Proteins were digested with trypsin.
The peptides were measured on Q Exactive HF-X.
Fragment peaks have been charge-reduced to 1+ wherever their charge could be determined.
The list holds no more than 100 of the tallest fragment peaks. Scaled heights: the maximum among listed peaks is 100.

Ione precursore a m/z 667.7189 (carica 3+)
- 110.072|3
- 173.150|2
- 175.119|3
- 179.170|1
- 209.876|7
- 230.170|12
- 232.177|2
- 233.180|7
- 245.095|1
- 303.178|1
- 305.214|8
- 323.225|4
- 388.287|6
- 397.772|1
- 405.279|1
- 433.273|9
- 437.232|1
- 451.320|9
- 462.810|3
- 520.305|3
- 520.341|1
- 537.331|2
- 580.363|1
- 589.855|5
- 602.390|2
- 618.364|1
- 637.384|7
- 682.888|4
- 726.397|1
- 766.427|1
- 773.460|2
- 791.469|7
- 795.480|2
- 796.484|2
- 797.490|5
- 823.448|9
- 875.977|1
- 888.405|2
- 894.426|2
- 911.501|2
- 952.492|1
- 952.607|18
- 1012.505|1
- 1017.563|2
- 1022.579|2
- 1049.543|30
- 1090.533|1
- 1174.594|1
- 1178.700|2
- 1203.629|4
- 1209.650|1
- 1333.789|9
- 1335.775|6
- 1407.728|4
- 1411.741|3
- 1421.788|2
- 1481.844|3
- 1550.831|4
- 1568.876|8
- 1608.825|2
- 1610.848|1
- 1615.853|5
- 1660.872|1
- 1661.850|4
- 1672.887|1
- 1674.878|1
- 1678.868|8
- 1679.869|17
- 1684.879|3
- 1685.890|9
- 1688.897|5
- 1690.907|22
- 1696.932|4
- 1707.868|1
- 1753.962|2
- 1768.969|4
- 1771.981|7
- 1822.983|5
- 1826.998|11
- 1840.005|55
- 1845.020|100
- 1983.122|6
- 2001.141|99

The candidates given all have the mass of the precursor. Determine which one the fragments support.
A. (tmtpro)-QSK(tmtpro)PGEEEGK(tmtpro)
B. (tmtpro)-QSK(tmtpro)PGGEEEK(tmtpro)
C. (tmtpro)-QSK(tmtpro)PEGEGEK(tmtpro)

Answer: C ((tmtpro)-QSK(tmtpro)PEGEGEK(tmtpro)).

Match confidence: high
Explained peaks:
305.214 → whole tag
405.279 → a1
433.273 → b1
451.320 → y1
520.305 → b2
580.363 → y2
589.855 → b5^2+
618.364 → b6^2+
637.384 → y3
682.888 → b7^2+
766.427 → y4
823.448 → y5
952.492 → y6
952.607 → b3
1049.543 → y7
1178.700 → b5
1421.788 → b8
1481.844 → y8
1550.831 → b9
1568.876 → y9
2001.141 → precursor